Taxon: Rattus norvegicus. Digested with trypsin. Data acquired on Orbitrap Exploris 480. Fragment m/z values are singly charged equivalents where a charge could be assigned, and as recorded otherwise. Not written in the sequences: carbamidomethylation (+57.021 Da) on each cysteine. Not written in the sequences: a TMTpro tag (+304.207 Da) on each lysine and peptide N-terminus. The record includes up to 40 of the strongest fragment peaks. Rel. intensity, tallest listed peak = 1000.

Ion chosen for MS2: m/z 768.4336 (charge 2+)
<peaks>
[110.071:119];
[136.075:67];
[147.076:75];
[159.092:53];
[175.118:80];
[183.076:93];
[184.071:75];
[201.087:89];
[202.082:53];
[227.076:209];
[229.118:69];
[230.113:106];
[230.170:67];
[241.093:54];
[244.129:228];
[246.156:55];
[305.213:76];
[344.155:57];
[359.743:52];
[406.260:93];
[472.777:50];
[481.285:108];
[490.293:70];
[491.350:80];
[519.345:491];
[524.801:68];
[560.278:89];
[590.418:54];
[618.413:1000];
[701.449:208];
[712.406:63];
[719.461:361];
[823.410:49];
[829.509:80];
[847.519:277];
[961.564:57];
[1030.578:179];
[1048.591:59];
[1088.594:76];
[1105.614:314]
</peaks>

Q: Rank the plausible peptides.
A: TLVTQNSGVEAL [0.99]

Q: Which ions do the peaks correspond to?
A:
int EA-H2O	183.076
int NS-H2O	184.071
int EA	201.087
int NS	202.082
int VE	229.118
int TQ	230.113
int SGV	244.129
intact tag	305.213
int TQN	344.155
b(1)+	406.260
a(2)+	491.350
b(2)+	519.345
a(3)+	590.418
b(3)+	618.413
b(4)-H2O+	701.449
b(4)+	719.461
b(5)-H2O+	829.509
b(5)+	847.519
b(6)+	961.564
b(7)-H2O+	1030.578
b(7)+	1048.591
b(8)-NH3+	1088.594
b(8)+	1105.614

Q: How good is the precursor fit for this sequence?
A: The theoretical value, m/z 768.4336, yields a relative error of -0.1 ppm.

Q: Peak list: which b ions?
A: b1, b2, b3, b4, b5, b6, b7 and b8.